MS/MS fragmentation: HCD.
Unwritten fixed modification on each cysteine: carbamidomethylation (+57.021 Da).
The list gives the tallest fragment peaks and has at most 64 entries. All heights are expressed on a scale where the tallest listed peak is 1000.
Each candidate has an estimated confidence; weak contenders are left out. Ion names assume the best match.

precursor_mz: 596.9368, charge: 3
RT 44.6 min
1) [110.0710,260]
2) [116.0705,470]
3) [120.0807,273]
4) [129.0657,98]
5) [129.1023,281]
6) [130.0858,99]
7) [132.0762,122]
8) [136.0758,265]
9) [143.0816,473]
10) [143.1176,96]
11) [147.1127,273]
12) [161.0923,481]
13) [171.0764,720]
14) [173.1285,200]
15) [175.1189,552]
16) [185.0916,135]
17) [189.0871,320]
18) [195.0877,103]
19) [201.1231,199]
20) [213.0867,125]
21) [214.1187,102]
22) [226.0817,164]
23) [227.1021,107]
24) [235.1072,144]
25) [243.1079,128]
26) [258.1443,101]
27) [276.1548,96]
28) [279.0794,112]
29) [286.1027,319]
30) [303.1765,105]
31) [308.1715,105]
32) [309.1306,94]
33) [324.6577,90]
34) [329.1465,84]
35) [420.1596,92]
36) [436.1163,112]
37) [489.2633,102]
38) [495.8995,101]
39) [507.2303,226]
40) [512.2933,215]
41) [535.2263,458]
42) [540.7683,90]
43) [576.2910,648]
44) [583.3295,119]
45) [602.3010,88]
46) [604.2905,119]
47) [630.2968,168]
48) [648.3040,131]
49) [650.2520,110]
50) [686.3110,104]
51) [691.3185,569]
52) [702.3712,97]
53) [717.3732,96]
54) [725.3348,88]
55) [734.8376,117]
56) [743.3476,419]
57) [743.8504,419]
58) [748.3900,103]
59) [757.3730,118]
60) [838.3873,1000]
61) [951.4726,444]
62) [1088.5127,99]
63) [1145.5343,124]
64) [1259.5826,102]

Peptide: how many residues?
Residue count: 15.

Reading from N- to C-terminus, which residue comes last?
Arginine, i.e. R.

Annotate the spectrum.
m/z 838.3873: y6+
m/z 171.0764: b2-H2O+
m/z 576.2910: y4+
m/z 691.3185: y5+
m/z 175.1189: y1+
m/z 161.0923: a2+
m/z 535.2263: int PENGH
m/z 951.4726: y7+
m/z 743.3476: y12++
m/z 743.8504: y12++ isotope
m/z 189.0871: b2+
m/z 286.1027: b3-H2O+
m/z 120.0807: immonium F
m/z 110.0710: immonium H
m/z 630.2968: y10++
m/z 185.0916: int DP-CO
m/z 648.3040: int PENGHI
m/z 213.0867: int DP
m/z 1145.5343: y9+
m/z 734.8376: y12-NH3++
m/z 227.1021: int PE
m/z 308.1715: int GHI
m/z 303.1765: y2+
m/z 686.3110: y11-NH3++
m/z 195.0877: int GH
m/z 1259.5826: y10+
m/z 495.8995: y12+++
m/z 309.1306: int NGH

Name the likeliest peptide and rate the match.
STDPENGHIFN[+0.9840]CIQR [99%]